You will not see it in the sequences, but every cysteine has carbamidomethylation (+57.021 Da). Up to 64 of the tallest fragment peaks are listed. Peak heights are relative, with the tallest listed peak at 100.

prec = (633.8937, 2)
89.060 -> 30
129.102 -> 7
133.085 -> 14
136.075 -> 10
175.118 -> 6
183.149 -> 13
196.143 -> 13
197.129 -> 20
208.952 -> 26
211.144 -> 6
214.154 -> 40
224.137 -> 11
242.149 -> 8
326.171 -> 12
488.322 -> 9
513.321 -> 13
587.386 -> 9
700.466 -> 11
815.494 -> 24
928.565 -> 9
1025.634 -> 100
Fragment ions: 175.118 y1 +R | 488.322 y4 +SLL | 587.386 y5 +V | 700.466 y6 +L | 815.494 y7 +D | 1025.634 y9 +PL | 513.321 y9++ | 242.149 b2 +QL | 224.137 b2-H2O | 214.154 a2 | 183.149 internal LP-CO | 211.144 internal LP | 326.171 internal PLD
Best match: QLPLDLVSLLR
Probability correct: 0.99
Formula: C58H103N15O16; Theoretical neutral mass: 1265.7707 Da; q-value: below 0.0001; Neutral mass: 1265.773 Da; Order not fixed by the main ion series: Q1-L2, P3-L4, S8-L10

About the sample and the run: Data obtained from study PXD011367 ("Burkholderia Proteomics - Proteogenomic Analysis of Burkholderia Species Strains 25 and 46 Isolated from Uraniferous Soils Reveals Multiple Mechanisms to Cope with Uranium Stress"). The material is from Burkholderia sp. H5.7(2011). Experimental condition: strain: SRS-46; genome: SAMN08567954; material: cells; treatment: untreated (no uranium); dose: 0 µM uranium; time: 1 day; medium: 4 M medium with 0.04% yeast extract. The peptides result from digestion with trypsin. These spectra were measured on Q Exactive.